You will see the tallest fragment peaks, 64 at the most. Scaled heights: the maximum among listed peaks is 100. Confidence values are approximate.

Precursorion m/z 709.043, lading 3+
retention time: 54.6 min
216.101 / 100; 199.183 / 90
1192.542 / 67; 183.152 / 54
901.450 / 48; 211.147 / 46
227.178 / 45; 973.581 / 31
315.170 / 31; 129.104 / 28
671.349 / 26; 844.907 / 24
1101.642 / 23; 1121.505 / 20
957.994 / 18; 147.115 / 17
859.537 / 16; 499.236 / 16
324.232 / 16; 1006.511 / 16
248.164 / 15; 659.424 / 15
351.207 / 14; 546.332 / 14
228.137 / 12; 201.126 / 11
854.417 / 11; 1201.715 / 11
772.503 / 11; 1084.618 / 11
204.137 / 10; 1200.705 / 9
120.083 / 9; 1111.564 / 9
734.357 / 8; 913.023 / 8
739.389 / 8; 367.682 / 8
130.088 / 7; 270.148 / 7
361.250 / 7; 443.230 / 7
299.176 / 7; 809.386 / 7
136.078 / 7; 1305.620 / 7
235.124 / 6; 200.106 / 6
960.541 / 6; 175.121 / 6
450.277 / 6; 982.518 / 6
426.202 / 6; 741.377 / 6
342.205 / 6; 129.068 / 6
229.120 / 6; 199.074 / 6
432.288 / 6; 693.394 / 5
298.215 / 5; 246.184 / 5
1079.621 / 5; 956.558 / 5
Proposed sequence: IPIIADEYVEKDFGTGMVK, 99%
Mods: none
Elemental formula: C97H153N21O30S
Intensity explained: 43%
Measured neutral mass: 2124.107 Da
Order taken from the database: D6-V9, F13-M17
Peak labels:
216.101 / 100 [GTG internal]; 199.183 / 90 [?]
1192.542 / 67 [?]; 183.152 / 54 [a2]
901.450 / 48 [y16++]; 211.147 / 46 [b2]
227.178 / 45 [?]; 973.581 / 31 [?]
315.170 / 31 [?]; 129.104 / 28 [y1-H2O]
671.349 / 26 [y18+++]; 844.907 / 24 [y15++]
1101.642 / 23 [?]; 1121.505 / 20 [?]
957.994 / 18 [y17++]; 147.115 / 17 [y1]
859.537 / 16 [?]; 499.236 / 16 [?]
324.232 / 16 [b3]; 1006.511 / 16 [y18++]
248.164 / 15 [?]; 659.424 / 15 [?]
351.207 / 14 [?]; 546.332 / 14 [?]
228.137 / 12 [?]; 201.126 / 11 [?]
854.417 / 11 [y8]; 1201.715 / 11 [?]
772.503 / 11 [?]; 1084.618 / 11 [?]
204.137 / 10 [?]; 1200.705 / 9 [?]
120.083 / 9 [F immonium]; 1111.564 / 9 [y10]
734.357 / 8 [?]; 913.023 / 8 [?]
739.389 / 8 [y7]; 367.682 / 8 [?]
130.088 / 7 [y1-NH3]; 270.148 / 7 [?]
361.250 / 7 [?]; 443.230 / 7 [?]
299.176 / 7 [?]; 809.386 / 7 [y14++]
136.078 / 7 [Y immonium]; 1305.620 / 7 [?]
235.124 / 6 [?]; 200.106 / 6 [?]
960.541 / 6 [?]; 175.121 / 6 [?]
450.277 / 6 [?]; 982.518 / 6 [y9]
426.202 / 6 [?]; 741.377 / 6 [?]
342.205 / 6 [?]; 129.068 / 6 [?]
229.120 / 6 [?]; 199.074 / 6 [?]
432.288 / 6 [?]; 693.394 / 5 [?]
298.215 / 5 [IIA internal]; 246.184 / 5 [y2]
1079.621 / 5 [?]; 956.558 / 5 [?]

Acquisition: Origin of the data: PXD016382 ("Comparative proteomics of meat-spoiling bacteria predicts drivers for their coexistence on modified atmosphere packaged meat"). Experimental condition: material: bacterial cells; medium: meat simulation medium; time: exponential growth phase. Digestion was done with trypsin. The instrument was Q Exactive HF-X, and the fragmentation method was HCD.